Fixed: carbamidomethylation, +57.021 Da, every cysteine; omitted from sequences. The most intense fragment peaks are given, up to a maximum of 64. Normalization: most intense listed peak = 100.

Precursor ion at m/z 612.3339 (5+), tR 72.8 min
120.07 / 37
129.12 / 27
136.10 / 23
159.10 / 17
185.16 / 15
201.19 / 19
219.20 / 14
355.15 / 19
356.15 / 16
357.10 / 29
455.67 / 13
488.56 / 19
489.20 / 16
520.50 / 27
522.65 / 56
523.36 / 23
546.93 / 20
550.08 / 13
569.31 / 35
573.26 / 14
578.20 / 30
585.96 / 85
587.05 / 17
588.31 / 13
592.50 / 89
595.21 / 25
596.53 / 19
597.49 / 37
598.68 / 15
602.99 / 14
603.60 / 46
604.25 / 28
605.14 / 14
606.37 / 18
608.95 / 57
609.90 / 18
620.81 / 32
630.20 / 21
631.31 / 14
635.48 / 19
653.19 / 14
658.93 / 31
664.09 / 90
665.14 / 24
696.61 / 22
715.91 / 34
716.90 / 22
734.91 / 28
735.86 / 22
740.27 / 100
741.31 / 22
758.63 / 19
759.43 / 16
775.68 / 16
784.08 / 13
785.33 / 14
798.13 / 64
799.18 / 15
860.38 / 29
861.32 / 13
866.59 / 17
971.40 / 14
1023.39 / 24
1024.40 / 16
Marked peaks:
| m/z | ion |
|---|---|
| 520.50 | y9^2 or y14-18^3 |
| 569.31 | b5 |
| 578.20 | b15^3 |
| 585.96 | y10^2 |
| 608.95 | prec-18^5 |
| 635.48 | y11^2 |
| 658.93 | y17^3 |
| 664.09 | y12^2 |
| 696.61 | y18^3 |
| 734.91 | y19^3 |
| 758.63 | y20^3 |
| 785.33 | b7 |
| 798.13 | b14^2 |
| 866.59 | b15^2 |
| 971.40 | b9 |
Leading candidate: TPDRVSEADIQRLLHGVMEQLGIARPR (confidence 99%)
Modified residues: none; Calculated mass: 3056.6302 Da; Precursor mass error: +1.0 ppm; Intensity explained: 32%; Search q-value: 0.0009; Protein: Neuroendocrine protein 7B2 (SCG5, P05408); Protein positions: 31-57; Order not fixed by the main ion series: T1-V5, S6-E7, Q11-L14, M18-R27

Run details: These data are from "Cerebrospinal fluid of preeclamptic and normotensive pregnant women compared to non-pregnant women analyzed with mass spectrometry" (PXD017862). Organism(s): Homo sapiens. Experimental condition: material: cerebrospinal fluid; clinical group: preeclampsia. The sample was digested using trypsin. Instrument = Orbitrap Fusion Lumos. Fragment tolerance: 0.5 m/z.